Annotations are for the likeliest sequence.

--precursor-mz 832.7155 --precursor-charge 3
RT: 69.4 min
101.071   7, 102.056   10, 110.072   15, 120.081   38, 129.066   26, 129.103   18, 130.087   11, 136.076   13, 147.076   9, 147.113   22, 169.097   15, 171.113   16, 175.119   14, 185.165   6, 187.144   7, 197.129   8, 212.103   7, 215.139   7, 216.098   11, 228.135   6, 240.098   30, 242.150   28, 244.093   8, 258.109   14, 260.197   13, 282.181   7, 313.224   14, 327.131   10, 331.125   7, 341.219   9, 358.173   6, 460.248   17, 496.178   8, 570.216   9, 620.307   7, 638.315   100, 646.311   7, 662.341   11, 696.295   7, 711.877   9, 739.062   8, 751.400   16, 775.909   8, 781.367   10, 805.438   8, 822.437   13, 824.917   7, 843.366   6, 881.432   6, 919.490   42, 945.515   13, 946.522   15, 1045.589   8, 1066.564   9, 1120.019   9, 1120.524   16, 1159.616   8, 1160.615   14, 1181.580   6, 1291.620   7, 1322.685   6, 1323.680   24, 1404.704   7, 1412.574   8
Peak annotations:
m/z 147.113: y1
m/z 638.315: y6
m/z 751.400: y7
m/z 822.437: y8
m/z 919.490: y9
m/z 460.248: y9(2+)
m/z 1066.564: y10
m/z 1181.580: y11
m/z 781.367: y14(2+)
m/z 881.432: y16(2+)
m/z 1120.019: y20(2+)
m/z 258.109: b2
m/z 129.103: y1-H2O
m/z 130.087: y1-NH3
m/z 147.076: y2-NH3(2+)
m/z 620.307: y6-H2O
m/z 240.098: b2-H2O
m/z 327.131: b3-H2O
m/z 570.216: b5-H2O
m/z 1412.574: b12-H2O
m/z 102.056: a1
m/z 169.097: internal PA
m/z 216.098: internal QS
m/z 244.093: internal QD
m/z 282.181: internal PAL
m/z 331.125: internal SQD
m/z 496.178: internal HNED
m/z 101.071: imm(Q)
m/z 110.072: imm(H)
m/z 120.081: imm(F)
m/z 136.076: imm(Y)
m/z 1120.524: y20(2+)+i
Likeliest peptide: EQSQDFSIHNEDFPALPGSSYK
How sure: strong, 90%
Mods: none
Calculated monoisotopic mass: 2495.1241 Da
Intensity explained: 60%
Taxon: Homo sapiens
Measured neutral mass: 2495.125 Da

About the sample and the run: Biological source: Homo sapiens. Experimental condition: material: bladder tissue; method: LC-MS/MS, Q Exactive HF. Fragmentation was carried out by HCD.